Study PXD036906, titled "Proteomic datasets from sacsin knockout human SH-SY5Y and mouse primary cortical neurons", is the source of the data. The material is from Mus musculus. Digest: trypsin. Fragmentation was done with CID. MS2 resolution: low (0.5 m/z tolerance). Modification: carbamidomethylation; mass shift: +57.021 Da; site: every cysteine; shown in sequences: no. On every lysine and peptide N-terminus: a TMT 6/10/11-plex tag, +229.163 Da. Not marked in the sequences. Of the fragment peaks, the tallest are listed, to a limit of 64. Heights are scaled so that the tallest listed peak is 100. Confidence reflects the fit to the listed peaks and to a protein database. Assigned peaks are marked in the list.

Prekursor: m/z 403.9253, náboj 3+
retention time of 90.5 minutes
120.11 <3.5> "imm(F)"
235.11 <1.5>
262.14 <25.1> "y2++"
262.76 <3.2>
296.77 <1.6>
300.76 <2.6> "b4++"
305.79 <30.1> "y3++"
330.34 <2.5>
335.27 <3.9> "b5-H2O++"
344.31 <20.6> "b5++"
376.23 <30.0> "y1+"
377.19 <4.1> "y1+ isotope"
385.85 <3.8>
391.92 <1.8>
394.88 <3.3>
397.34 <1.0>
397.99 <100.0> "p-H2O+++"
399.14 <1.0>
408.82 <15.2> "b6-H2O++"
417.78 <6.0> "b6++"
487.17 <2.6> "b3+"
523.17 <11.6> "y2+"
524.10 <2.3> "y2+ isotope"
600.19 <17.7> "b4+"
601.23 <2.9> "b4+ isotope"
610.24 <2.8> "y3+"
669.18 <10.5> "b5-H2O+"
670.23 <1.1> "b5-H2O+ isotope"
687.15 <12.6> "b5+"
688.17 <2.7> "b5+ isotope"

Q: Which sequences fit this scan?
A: LSGLSFK (prob. 95%)

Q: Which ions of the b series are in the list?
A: b3, b4, b5 and b6.